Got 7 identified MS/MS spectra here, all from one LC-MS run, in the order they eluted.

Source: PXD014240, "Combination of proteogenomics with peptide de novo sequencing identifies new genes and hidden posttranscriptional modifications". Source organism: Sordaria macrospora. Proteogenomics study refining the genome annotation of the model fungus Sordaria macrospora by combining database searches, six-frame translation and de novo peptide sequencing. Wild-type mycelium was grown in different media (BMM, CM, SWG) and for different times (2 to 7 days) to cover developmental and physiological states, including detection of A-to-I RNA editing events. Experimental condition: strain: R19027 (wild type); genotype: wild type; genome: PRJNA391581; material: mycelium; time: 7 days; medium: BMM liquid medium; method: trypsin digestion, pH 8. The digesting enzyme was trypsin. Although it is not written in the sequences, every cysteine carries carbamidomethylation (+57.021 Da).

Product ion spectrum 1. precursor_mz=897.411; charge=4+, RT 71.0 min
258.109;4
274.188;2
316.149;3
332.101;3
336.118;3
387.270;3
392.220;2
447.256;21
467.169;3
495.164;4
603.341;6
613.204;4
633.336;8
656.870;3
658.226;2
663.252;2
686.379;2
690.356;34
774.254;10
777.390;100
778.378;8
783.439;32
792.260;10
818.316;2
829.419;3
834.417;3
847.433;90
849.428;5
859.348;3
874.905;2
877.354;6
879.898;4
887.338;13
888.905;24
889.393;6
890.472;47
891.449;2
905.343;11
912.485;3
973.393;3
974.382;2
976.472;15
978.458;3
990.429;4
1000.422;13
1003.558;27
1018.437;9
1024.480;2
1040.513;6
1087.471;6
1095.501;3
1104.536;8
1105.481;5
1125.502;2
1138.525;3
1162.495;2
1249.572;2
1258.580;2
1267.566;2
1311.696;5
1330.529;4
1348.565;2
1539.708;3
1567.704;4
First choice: GCNYYSVEVSGPGADLHSGVFGGTAQEPM[+15.9949]TDLVR (0.90)
Fragment assignments:
258.109;4 (?)
274.188;2 (y2)
316.149;3 (int(SVE))
332.101;3 (b3)
336.118;3 (?)
387.270;3 (y3)
392.220;2 (?)
447.256;21 (?)
467.169;3 (a4)
495.164;4 (b4)
603.341;6 (y5)
613.204;4 (?)
633.336;8 (?)
656.870;3 (?)
658.226;2 (b5)
663.252;2 (?)
686.379;2 (y6-CH4SO)
690.356;34 (?)
774.254;10 (?)
777.390;100 (?)
778.378;8 (?)
783.439;32 (y7-CH4SO)
792.260;10 (?)
818.316;2 (?)
829.419;3 (y7-H2O)
834.417;3 (?)
847.433;90 (y7)
849.428;5 (?)
859.348;3 (?)
874.905;2 (?)
877.354;6 (?)
879.898;4 (?)
887.338;13 (?)
888.905;24 (?)
889.393;6 (?)
890.472;47 (?)
891.449;2 (?)
905.343;11 (?)
912.485;3 (?)
973.393;3 (?)
974.382;2 (?)
976.472;15 (y8)
978.458;3 (?)
990.429;4 (?)
1000.422;13 (?)
1003.558;27 (?)
1018.437;9 (?)
1024.480;2 (?)
1040.513;6 (?)
1087.471;6 (?)
1095.501;3 (?)
1104.536;8 (y9)
1105.481;5 (?)
1125.502;2 (?)
1138.525;3 (?)
1162.495;2 (?)
1249.572;2 (y25-NH3++)
1258.580;2 (?)
1267.566;2 (?)
1311.696;5 (?)
1330.529;4 (?)
1348.565;2 (?)
1539.708;3 (?)
1567.704;4 (?)

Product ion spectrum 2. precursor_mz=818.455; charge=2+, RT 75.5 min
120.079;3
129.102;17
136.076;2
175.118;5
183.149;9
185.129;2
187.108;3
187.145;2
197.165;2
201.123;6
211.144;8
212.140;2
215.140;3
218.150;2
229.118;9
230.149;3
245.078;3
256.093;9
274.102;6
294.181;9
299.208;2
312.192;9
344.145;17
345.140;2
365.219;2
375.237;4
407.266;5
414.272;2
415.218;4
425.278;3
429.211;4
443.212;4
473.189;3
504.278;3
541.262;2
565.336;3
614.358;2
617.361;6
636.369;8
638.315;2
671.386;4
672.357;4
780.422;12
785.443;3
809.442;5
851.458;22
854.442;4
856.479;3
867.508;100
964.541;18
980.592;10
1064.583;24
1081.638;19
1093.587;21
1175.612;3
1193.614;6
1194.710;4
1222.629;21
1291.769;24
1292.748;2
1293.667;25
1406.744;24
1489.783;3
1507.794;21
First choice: KTLAEELAYLESLR (0.99)
Fragment assignments:
120.079;3 (?)
129.102;17 (?)
136.076;2 (immonium Y)
175.118;5 (y1)
183.149;9 (?)
185.129;2 (?)
187.108;3 (?)
187.145;2 (?)
197.165;2 (?)
201.123;6 (?)
211.144;8 (?)
212.140;2 (b2-H2O)
215.140;3 (?)
218.150;2 (?)
229.118;9 (?)
230.149;3 (b2)
245.078;3 (?)
256.093;9 (?)
274.102;6 (?)
294.181;9 (?)
299.208;2 (?)
312.192;9 (?)
344.145;17 (?)
345.140;2 (?)
365.219;2 (?)
375.237;4 (y3)
407.266;5 (?)
414.272;2 (b4)
415.218;4 (int(TLAE))
425.278;3 (?)
429.211;4 (?)
443.212;4 (int(LAEE))
473.189;3 (?)
504.278;3 (y4)
541.262;2 (?)
565.336;3 (?)
614.358;2 (?)
617.361;6 (y5)
636.369;8 (?)
638.315;2 (?)
671.386;4 (?)
672.357;4 (b6)
780.422;12 (y6)
785.443;3 (b7)
809.442;5 (precursor-H2O++)
851.458;22 (y7)
854.442;4 (?)
856.479;3 (b8)
867.508;100 (?)
964.541;18 (y8)
980.592;10 (?)
1064.583;24 (?)
1081.638;19 (?)
1093.587;21 (y9)
1175.612;3 (?)
1193.614;6 (?)
1194.710;4 (?)
1222.629;21 (y10)
1291.769;24 (?)
1292.748;2 (?)
1293.667;25 (y11)
1406.744;24 (y12)
1489.783;3 (y13-H2O)
1507.794;21 (y13)

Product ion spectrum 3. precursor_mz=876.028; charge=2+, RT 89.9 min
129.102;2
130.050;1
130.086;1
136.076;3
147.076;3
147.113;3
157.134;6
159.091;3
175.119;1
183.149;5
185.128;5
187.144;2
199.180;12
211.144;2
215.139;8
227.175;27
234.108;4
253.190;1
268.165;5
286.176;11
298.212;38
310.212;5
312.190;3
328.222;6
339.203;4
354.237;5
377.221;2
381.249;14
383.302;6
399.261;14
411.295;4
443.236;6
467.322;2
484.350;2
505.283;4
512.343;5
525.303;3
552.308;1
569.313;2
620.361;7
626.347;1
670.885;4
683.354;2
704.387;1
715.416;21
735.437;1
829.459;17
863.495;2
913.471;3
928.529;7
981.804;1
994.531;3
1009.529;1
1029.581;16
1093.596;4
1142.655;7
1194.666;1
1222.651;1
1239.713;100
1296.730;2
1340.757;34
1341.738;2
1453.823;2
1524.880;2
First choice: LLAITPITVNPIQMVK (0.99)
Fragment assignments:
129.102;2 (y1-H2O)
130.050;1 (?)
130.086;1 (y1-NH3)
136.076;3 (?)
147.076;3 (?)
147.113;3 (y1)
157.134;6 (int(LA-CO))
159.091;3 (?)
175.119;1 (?)
183.149;5 (int(PI-CO))
185.128;5 (int(LA))
187.144;2 (int(IT-CO))
199.180;12 (a2)
211.144;2 (int(PI))
215.139;8 (int(IT))
227.175;27 (b2)
234.108;4 (?)
253.190;1 (?)
268.165;5 (int(AIT-H2O))
286.176;11 (int(AIT))
298.212;38 (b3)
310.212;5 (?)
312.190;3 (int(ITP))
328.222;6 (?)
339.203;4 (int(PIQ))
354.237;5 (?)
377.221;2 (y3)
381.249;14 (?)
383.302;6 (a4)
399.261;14 (int(LAIT))
411.295;4 (b4)
443.236;6 (?)
467.322;2 (?)
484.350;2 (a5)
505.283;4 (y4)
512.343;5 (b5)
525.303;3 (int(PITVN))
552.308;1 (?)
569.313;2 (int(PIQMV))
620.361;7 (y11++)
626.347;1 (?)
670.885;4 (y12++)
683.354;2 (?)
704.387;1 (?)
715.416;21 (y6)
735.437;1 (?)
829.459;17 (y7)
863.495;2 (?)
913.471;3 (?)
928.529;7 (y8)
981.804;1 (?)
994.531;3 (?)
1009.529;1 (?)
1029.581;16 (y9)
1093.596;4 (?)
1142.655;7 (y10)
1194.666;1 (?)
1222.651;1 (?)
1239.713;100 (y11)
1296.730;2 (?)
1340.757;34 (y12)
1341.738;2 (?)
1453.823;2 (?)
1524.880;2 (y14)

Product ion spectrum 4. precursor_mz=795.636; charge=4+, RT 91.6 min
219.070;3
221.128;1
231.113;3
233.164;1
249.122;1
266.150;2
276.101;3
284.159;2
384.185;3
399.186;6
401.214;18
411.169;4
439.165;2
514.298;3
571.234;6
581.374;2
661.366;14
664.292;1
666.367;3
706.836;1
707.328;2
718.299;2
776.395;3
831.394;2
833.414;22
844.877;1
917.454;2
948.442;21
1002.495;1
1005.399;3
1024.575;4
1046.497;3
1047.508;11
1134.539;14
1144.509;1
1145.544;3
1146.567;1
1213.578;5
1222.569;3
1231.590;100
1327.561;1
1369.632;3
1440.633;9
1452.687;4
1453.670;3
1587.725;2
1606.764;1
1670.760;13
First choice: AM[+15.9949]GYSVENHPPAGLFTFIPSVDGDFIPER (0.99)
Fragment assignments:
219.070;3 (?)
221.128;1 (int(FT-CO))
231.113;3 (int(FT-H2O))
233.164;1 (?)
249.122;1 (int(FT))
266.150;2 (int(PPA))
276.101;3 (b3)
284.159;2 (int(PSV))
384.185;3 (y3-NH3)
399.186;6 (int(PSVD))
401.214;18 (y3)
411.169;4 (a4)
439.165;2 (b4)
514.298;3 (y4)
571.234;6 (int(PSVDGD))
581.374;2 (?)
661.366;14 (y5)
664.292;1 (b13++)
666.367;3 (?)
706.836;1 (?)
707.328;2 (?)
718.299;2 (?)
776.395;3 (y6)
831.394;2 (?)
833.414;22 (y7)
844.877;1 (?)
917.454;2 (?)
948.442;21 (y8)
1002.495;1 (?)
1005.399;3 (b9)
1024.575;4 (?)
1046.497;3 (?)
1047.508;11 (y9)
1134.539;14 (y10)
1144.509;1 (?)
1145.544;3 (?)
1146.567;1 (?)
1213.578;5 (y11-H2O)
1222.569;3 (?)
1231.590;100 (y11)
1327.561;1 (b13)
1369.632;3 (?)
1440.633;9 (?)
1452.687;4 (?)
1453.670;3 (?)
1587.725;2 (b15)
1606.764;1 (?)
1670.760;13 (b16-H2O)

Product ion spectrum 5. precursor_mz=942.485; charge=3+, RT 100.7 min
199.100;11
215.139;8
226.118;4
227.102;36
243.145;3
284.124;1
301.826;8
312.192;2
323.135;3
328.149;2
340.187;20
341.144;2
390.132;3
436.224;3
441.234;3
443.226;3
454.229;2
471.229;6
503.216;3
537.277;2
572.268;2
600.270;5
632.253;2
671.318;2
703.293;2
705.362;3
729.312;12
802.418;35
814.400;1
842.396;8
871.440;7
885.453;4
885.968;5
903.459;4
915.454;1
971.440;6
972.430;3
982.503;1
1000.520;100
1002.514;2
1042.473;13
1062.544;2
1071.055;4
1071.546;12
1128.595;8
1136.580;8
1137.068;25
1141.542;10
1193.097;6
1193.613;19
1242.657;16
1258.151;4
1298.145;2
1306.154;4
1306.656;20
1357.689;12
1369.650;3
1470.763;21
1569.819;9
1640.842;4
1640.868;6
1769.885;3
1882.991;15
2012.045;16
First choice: LTPEIMEEIEAVLDNKPTPPATFNR (0.99)
Fragment assignments:
199.100;11 (?)
215.139;8 (b2)
226.118;4 (?)
227.102;36 (int(PE))
243.145;3 (int(NK))
284.124;1 (?)
301.826;8 (?)
312.192;2 (b3)
323.135;3 (?)
328.149;2 (int(TPE))
340.187;20 (int(PEI))
341.144;2 (?)
390.132;3 (int(MEE))
436.224;3 (y3)
441.234;3 (b4)
443.226;3 (y8-H2O++)
454.229;2 (?)
471.229;6 (int(PEIM))
503.216;3 (int(EIME))
537.277;2 (y4)
572.268;2 (?)
600.270;5 (int(PEIME))
632.253;2 (?)
671.318;2 (?)
703.293;2 (?)
705.362;3 (y6)
729.312;12 (int(PEIMEE))
802.418;35 (y7)
814.400;1 (b7)
842.396;8 (?)
871.440;7 (?)
885.453;4 (y16++)
885.968;5 (?)
903.459;4 (y8)
915.454;1 (?)
971.440;6 (?)
972.430;3 (?)
982.503;1 (y9-H2O)
1000.520;100 (y9)
1002.514;2 (?)
1042.473;13 (?)
1062.544;2 (y19-NH3++)
1071.055;4 (y19++)
1071.546;12 (?)
1128.595;8 (y10)
1136.580;8 (y20++)
1137.068;25 (?)
1141.542;10 (?)
1193.097;6 (y21++)
1193.613;19 (?)
1242.657;16 (y11)
1258.151;4 (?)
1298.145;2 (?)
1306.154;4 (y23++)
1306.656;20 (?)
1357.689;12 (y12)
1369.650;3 (?)
1470.763;21 (y13)
1569.819;9 (y14)
1640.842;4 (?)
1640.868;6 (y15)
1769.885;3 (y16)
1882.991;15 (y17)
2012.045;16 (y18)

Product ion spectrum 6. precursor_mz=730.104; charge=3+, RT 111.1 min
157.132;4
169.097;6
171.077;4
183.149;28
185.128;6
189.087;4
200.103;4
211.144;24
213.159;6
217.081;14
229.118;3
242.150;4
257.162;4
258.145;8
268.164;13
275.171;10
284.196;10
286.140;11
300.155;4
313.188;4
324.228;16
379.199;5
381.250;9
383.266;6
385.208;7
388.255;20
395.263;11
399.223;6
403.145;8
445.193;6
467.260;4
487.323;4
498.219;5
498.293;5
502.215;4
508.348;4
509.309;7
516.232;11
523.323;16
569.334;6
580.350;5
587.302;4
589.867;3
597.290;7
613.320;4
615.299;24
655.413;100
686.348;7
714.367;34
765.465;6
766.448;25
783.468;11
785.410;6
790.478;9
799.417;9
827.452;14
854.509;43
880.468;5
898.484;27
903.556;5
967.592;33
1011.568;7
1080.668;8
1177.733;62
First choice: TDIDAVVIALPILAQPAVIQK (0.99)
Fragment assignments:
157.132;4 (int(IA-CO))
169.097;6 (int(PA))
171.077;4 (?)
183.149;28 (int(LP-CO))
185.128;6 (int(IA))
189.087;4 (a2)
200.103;4 (int(AQ))
211.144;24 (int(LP))
213.159;6 (int(VI))
217.081;14 (b2)
229.118;3 (int(DI))
242.150;4 (int(IQ))
257.162;4 (y2-H2O)
258.145;8 (y2-NH3)
268.164;13 (int(PAV))
275.171;10 (y2)
284.196;10 (int(VIA))
286.140;11 (int(DAV))
300.155;4 (int(IDA))
313.188;4 (int(LAQ))
324.228;16 (int(LPI))
379.199;5 (?)
381.250;9 (int(PAVI))
383.266;6 (int(AVVI))
385.208;7 (int(DAVV))
388.255;20 (y3)
395.263;11 (int(IALP))
399.223;6 (int(IDAV))
403.145;8 (?)
445.193;6 (b4)
467.260;4 (?)
487.323;4 (y4)
498.219;5 (b5-H2O)
498.293;5 (?)
502.215;4 (?)
508.348;4 (?)
509.309;7 (int(PAVIQ))
516.232;11 (b5)
523.323;16 (int(PILAQ))
569.334;6 (?)
580.350;5 (?)
587.302;4 (a6)
589.867;3 (?)
597.290;7 (b6-H2O)
613.320;4 (?)
615.299;24 (b6)
655.413;100 (y6)
686.348;7 (?)
714.367;34 (b7)
765.465;6 (?)
766.448;25 (y7-NH3)
783.468;11 (y7)
785.410;6 (?)
790.478;9 (?)
799.417;9 (?)
827.452;14 (b8)
854.509;43 (y8)
880.468;5 (b9-H2O)
898.484;27 (b9)
903.556;5 (?)
967.592;33 (y9)
1011.568;7 (b10)
1080.668;8 (y10)
1177.733;62 (y11)

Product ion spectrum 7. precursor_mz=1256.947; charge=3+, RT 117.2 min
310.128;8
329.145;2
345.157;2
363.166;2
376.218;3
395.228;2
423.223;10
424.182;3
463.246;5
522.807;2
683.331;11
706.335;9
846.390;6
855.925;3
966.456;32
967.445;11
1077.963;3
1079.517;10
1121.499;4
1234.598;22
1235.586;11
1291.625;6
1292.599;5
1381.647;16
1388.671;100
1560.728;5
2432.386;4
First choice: YPYPPEVSSTIFSQLSAIVEGDPPDLPADGYSGTAK (0.90)
Fragment assignments:
310.128;8 (?)
329.145;2 (?)
345.157;2 (?)
363.166;2 (int(FSQ))
376.218;3 (y4)
395.228;2 (?)
423.223;10 (int(PPEV))
424.182;3 (b3)
463.246;5 (y5)
522.807;2 (?)
683.331;11 (y7)
706.335;9 (?)
846.390;6 (b7)
855.925;3 (?)
966.456;32 (y10)
967.445;11 (?)
1077.963;3 (?)
1079.517;10 (y11)
1121.499;4 (b10)
1234.598;22 (b11)
1235.586;11 (?)
1291.625;6 (y13)
1292.599;5 (?)
1381.647;16 (b12)
1388.671;100 (y14)
1560.728;5 (y16)
2432.386;4 (?)